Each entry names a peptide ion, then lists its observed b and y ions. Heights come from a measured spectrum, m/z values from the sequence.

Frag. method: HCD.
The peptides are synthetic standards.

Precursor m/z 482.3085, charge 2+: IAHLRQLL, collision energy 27
132.102 30 y1
185.128 50 b2
245.186 20 y2
322.187 140 b3
360.219 190 b6^2+
390.248 999 y6^2+
416.761 210 b7^2+
425.767 400 y7^2+
435.271 20 b4
529.346 100 y4
591.373 20 b5
642.430 220 y5
719.431 40 b6
779.489 150 y6
832.515 20 b7
850.526 70 y7

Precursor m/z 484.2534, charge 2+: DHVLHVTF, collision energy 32
166.086 480 y1
253.093 829 b2
267.134 599 y2
301.656 729 b5^2+
351.190 150 b6^2+
352.162 539 b3
401.714 260 b7^2+
465.246 529 b4
503.261 70 y4
602.305 999 b5
701.373 160 b6
715.414 50 y6
802.421 60 b7

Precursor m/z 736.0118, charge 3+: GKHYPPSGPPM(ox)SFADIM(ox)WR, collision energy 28
175.119 133 y1
186.124 51 b2
323.183 41 b3
361.198 41 y2
412.706 82 b8^2+
461.233 357 b9^2+
486.246 744 b4
508.234 31 y3
509.759 143 b10^2+
583.277 235 b11^2+
621.318 224 y4
626.793 153 b12^2+
643.289 51 y10^2+
691.815 510 y11^2+
700.327 163 b13^2+
720.326 112 y12^2+
767.383 92 b7
793.359 31 b15^2+
807.382 428 y6
812.368 163 y14^2+
824.405 326 b8
860.895 999 y15^2+
921.458 41 b9
942.426 41 y16^2+
954.450 224 y7
1010.956 41 y17^2+
1041.482 296 y8
1188.518 82 y9
1285.570 204 y10

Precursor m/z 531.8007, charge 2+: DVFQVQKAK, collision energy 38
147.113 338 y1
215.103 999 b2
218.150 436 y2
346.245 732 y3
351.219 70 y6^2+
362.171 183 b3
424.753 295 y7^2+
474.303 450 y4
490.230 84 b4
573.372 844 y5
589.298 28 b5
701.430 352 y6
848.499 492 y7

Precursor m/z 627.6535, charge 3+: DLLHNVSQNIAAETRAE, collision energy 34
148.060 70 y1
219.098 20 y2
229.118 70 b2
346.690 20 b6^2+
375.199 30 y3
390.206 40 b7^2+
454.235 50 b8^2+
476.246 300 y4
479.261 70 b4
511.257 200 b9^2+
567.799 90 b10^2+
593.304 100 b5
605.289 240 y5
676.326 609 y6
692.373 230 b6
747.363 999 y7
779.405 100 b7
831.932 10 b15^2+
860.447 60 y8
907.463 100 b8
974.490 30 y9
1021.506 260 b9
1134.590 20 b10

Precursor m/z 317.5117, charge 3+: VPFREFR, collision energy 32
175.119 190 y1
197.128 70 b2
304.169 120 y4^2+
322.187 390 y2
377.703 709 y5^2+
426.230 999 y6^2+
451.230 130 y3
607.331 10 y4
754.399 10 y5

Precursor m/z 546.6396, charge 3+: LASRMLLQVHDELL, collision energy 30
132.102 410 y1
185.128 50 b2
245.186 70 y2
428.262 10 b4
457.268 30 b8^2+
540.308 20 y9^2+
559.302 20 b5
575.332 80 b10^2+
626.314 30 y5
632.845 300 b11^2+
672.386 90 b6
683.879 120 y11^2+
697.366 999 b12^2+
727.395 50 y12^2+
753.909 270 b13^2+
762.914 70 y13^2+
785.470 50 b7
913.529 70 b8
1012.597 100 b9

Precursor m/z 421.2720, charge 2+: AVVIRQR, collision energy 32
171.113 494 b2
175.119 999 y1
270.181 176 b3
286.685 55 y4^2+
303.178 154 y2
336.219 198 y5^2+
385.753 176 y6^2+
539.366 132 b5
572.363 132 y4
667.425 77 b6
671.431 176 y5